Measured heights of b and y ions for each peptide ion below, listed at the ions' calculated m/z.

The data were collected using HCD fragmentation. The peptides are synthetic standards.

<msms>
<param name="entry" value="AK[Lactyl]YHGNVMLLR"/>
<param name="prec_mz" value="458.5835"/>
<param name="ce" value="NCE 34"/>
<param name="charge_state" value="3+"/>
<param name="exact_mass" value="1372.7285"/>
<mz>175.119 272.160 286.645 288.203 315.156 372.177 401.287 435.224 470.263 532.328 543.774 551.795 572.283 629.304 631.396 651.853 743.347 745.439 802.460 842.416 939.519 1102.583</mz>
<abundance>80.0 18.8 10.4 36.0 2.4 14.5 100.0 3.7 47.6 84.1 2.3 7.2 4.8 10.8 16.1 7.3 41.3 14.0 81.7 21.5 14.1 1.8</abundance>
<ion>"y1" "b2" "b4²⁺" "y2" "b5²⁺" "b6²⁺" "y3" "b3" "y8²⁺" "y4" "b9²⁺" "y9²⁺" "b4" "b5" "y5" "y10²⁺" "b6" "y6" "y7" "b7" "y8" "y9"</ion>
</msms>

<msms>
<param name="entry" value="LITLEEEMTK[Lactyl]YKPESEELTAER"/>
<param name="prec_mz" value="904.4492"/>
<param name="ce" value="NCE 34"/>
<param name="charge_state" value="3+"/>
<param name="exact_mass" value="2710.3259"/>
<mz>175.119 227.175 328.223 532.249 718.373 942.456 1071.499 1136.020 1160.543 1243.086 1288.638 1451.701 1651.817</mz>
<abundance>70.6 39.2 17.5 8.6 7.7 8.8 17.4 11.5 100.0 16.0 31.7 21.0 10.1</abundance>
<ion>"y1" "b2" "b3" "y9²⁺" "y6" "y15²⁺" "y17²⁺" "y18²⁺" "y10" "y20²⁺" "y11" "y12" "y13"</ion>
</msms>

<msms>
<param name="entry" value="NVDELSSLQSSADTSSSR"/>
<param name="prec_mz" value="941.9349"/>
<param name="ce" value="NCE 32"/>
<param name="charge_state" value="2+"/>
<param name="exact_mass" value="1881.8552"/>
<mz>175.119 214.119 262.151 329.146 349.183 436.215 449.199 458.188 513.228 537.263 569.770 571.272 613.286 652.290 658.304 713.344 723.327 745.336 777.866 810.359 858.420 897.391 1025.449 1073.511 1138.533 1225.566 1312.598 1425.682 1554.724 1669.751</mz>
<abundance>12.0 76.0 7.6 41.5 10.1 20.5 1.0 75.2 39.7 57.2 0.9 18.5 9.0 31.3 11.8 29.0 26.0 4.0 2.9 38.8 6.7 100.0 78.5 1.4 20.5 43.8 95.9 17.6 5.3 8.8</abundance>
<ion>"y1" "b2" "y2" "b3" "y3" "y4" "y9²⁺" "b4" "y10²⁺" "y5" "y11²⁺" "b5" "y12²⁺" "y6" "b6" "y14²⁺" "y7" "b7" "y15²⁺" "y8" "b8" "y9" "y10" "b10" "y11" "y12" "y13" "y14" "y15" "y16"</ion>
</msms>

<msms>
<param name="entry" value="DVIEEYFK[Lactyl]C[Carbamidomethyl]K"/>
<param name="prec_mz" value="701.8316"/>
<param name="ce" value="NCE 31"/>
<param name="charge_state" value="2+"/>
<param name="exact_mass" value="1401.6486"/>
<mz>147.113 215.103 307.143 328.187 457.229 507.260 586.272</mz>
<abundance>50.2 100.0 0.5 23.4 7.3 2.0 5.8</abundance>
<ion>"y1" "b2" "y2" "b3" "b4" "y3" "b5"</ion>
</msms>

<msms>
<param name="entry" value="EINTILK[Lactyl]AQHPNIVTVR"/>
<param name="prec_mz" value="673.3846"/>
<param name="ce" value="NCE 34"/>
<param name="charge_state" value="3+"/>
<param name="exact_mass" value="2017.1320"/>
<mz>175.119 243.134 274.187 357.177 375.235 399.745 458.225 468.275 474.303 542.306 567.823 587.388 659.362 667.881 701.430 724.423 780.965 798.483 888.510 935.542 1063.601 1134.638 1334.754 1447.838</mz>
<abundance>24.6 14.8 2.9 7.4 8.2 5.1 6.4 12.6 7.6 1.7 15.0 3.3 1.5 38.3 6.4 51.7 16.1 100.0 10.0 36.1 18.2 31.3 11.0 6.1</abundance>
<ion>"y1" "b2" "y2" "b3" "y3" "y7²⁺" "b4" "y8²⁺" "y4" "b9²⁺" "y10²⁺" "y5" "b11²⁺" "y11²⁺" "y6" "y12²⁺" "y13²⁺" "y7" "y15²⁺" "y8" "y9" "y10" "y11" "y12"</ion>
</msms>